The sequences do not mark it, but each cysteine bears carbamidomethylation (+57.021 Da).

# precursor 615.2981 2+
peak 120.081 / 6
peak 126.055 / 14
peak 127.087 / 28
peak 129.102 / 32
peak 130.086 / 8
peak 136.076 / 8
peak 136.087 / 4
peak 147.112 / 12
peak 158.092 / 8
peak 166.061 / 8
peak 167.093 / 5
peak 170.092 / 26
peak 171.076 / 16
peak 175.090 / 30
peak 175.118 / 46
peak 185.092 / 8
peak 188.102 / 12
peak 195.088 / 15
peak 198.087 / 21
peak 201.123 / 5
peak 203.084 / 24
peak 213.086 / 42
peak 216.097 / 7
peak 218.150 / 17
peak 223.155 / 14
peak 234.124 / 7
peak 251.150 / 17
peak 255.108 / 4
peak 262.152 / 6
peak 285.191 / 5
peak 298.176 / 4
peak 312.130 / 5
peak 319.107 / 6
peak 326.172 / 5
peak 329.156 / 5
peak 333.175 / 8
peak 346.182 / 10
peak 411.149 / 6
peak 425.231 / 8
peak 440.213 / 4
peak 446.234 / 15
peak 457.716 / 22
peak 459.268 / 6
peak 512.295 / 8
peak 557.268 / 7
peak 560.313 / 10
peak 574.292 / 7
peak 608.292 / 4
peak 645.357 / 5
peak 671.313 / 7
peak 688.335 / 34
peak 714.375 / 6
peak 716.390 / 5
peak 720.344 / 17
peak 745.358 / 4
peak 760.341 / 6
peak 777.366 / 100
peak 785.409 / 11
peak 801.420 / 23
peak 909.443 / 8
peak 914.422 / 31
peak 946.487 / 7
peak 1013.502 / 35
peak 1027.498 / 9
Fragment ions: y1-NH3 at 158.092; a2 at 175.090; y1 at 175.118; b2 at 203.084; internal-GCT at 319.107; y3-NH3 at 329.156; y3 at 346.182; y8²⁺ at 457.716; y4 at 459.268; y5 at 560.313; y6 at 720.344; y7-NH3 at 760.341; y7 at 777.366; y8 at 914.422; y9 at 1027.498
Suggested sequence: AMLHGCTIGNR
P(correct): 0.99
Formula: C49H84N18O15S2
Mass error: +0.9 ppm
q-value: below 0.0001
Source protein: Transferase (PMI3294, B4F1M3)
Organism: Proteus mirabilis
Order not shown by the fragments: A1-M2, G9-N10
Looks chimeric with: KGVTEAGAAIDAK, 2+, precursor 615.84. Ions: y1 at 147.112; y2 at 218.150; b3 at 285.191; y3 at 333.175; y7 at 645.357; b8 at 714.375; y8 at 716.390; b9 at 785.409; y10 at 946.487

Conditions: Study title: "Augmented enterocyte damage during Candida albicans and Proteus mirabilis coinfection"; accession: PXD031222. The study's record names Candida albicans and Proteus mirabilis HI4320. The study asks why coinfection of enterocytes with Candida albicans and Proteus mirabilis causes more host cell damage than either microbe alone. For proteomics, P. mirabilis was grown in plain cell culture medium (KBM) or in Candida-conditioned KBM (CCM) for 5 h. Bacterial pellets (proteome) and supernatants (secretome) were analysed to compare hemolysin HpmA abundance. The sample: strain: HI4320; medium: KBM cell culture medium; treatment: none (unconditioned medium); time: 5 h. The digestion used trypsin. Which instrument? Q Exactive HF.